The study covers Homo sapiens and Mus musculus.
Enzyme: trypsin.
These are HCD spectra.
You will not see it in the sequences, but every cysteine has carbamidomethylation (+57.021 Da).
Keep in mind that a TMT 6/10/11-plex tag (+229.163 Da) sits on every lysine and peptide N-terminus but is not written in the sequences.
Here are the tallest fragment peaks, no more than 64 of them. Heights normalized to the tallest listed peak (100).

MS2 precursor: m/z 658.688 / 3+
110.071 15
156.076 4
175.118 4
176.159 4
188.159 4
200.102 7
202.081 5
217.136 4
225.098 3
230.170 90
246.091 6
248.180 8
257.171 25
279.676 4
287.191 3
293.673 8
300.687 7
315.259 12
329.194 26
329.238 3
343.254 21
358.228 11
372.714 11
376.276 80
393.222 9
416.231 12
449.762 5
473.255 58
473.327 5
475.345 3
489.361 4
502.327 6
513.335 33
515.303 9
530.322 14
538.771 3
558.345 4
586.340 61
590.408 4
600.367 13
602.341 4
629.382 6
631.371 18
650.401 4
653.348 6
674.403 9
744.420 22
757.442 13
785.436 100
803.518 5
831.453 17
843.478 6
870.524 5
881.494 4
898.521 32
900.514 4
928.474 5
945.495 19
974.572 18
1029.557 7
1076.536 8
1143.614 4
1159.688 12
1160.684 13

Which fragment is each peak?
* 110.071 = imm(H)
* 200.102 = internal AQ
* 202.081 = internal NS
* 225.098 = internal SH
* 230.170 = intact tag
* 246.091 = internal MN
* 257.171 = y2++
* 300.687 = y3++
* 358.228 = b1
* 372.714 = y5++
* 376.276 = y1
* 416.231 = y6++
* 473.255 = b2
* 513.335 = y2
* 538.771 = y8++
* 558.345 = a3
* 586.340 = b3
* 600.367 = y3
* 744.420 = y5
* 757.442 = a5
* 785.436 = b5
* 831.453 = y6
* 870.524 = a6
* 881.494 = b6-NH3
* 898.521 = b6
* 928.474 = y7-NH3
* 945.495 = y7
* 1029.557 = b7
* 1076.536 = y8

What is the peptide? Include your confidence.
1. QDLAQLMNSSGSHK 0.99

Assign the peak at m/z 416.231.
The m/z 416.231 peak is y6++, meaning the last 6 residues (SSGSHK), charge 2+.

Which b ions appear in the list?
b1, b2, b3, b5, b6 and b7.